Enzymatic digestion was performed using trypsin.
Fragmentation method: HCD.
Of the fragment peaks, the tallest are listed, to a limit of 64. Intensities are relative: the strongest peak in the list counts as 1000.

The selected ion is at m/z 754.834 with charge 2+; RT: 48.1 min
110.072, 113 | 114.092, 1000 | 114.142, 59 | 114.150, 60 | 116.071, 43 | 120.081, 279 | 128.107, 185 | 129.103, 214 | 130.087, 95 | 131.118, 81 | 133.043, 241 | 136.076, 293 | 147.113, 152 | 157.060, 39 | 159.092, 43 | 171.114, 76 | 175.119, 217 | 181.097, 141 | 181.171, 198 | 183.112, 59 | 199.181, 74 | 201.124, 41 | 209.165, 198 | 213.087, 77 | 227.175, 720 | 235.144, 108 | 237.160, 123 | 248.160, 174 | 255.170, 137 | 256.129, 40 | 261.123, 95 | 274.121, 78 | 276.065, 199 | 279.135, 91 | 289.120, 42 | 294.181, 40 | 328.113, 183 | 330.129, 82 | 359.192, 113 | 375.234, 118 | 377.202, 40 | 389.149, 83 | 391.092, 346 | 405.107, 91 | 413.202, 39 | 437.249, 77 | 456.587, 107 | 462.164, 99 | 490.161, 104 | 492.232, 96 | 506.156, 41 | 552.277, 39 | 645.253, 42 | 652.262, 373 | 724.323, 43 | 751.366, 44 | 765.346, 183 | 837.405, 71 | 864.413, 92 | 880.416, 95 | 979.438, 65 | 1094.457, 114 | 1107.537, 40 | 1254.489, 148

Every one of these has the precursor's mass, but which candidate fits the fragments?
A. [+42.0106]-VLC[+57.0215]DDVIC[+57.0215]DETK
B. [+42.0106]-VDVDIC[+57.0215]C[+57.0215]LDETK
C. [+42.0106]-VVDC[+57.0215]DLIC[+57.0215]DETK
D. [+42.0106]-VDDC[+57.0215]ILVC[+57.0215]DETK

The answer is A.

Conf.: 0.99
Annotation:
114.09,a1
129.10,y1-H2O
130.09,y1-NH3
133.04,immonium C(cam)
147.11,y1
227.18,a2
237.16,b2-H2O
248.16,y2
255.17,b2
274.12,int. LC[+57.0215]
276.07,int. C[+57.0215]D
330.13,int. DDV
359.19,y3-H2O
377.20,y3
389.15,int. LC[+57.0215]D
391.09,int. C[+57.0215]DD
405.11,int. C[+57.0215]DE
490.16,int. C[+57.0215]DDV
492.23,y4
506.16,int. C[+57.0215]DET
645.25,b5
652.26,y5
765.35,y6
864.41,y7
979.44,y8
1094.46,y9
1254.49,y10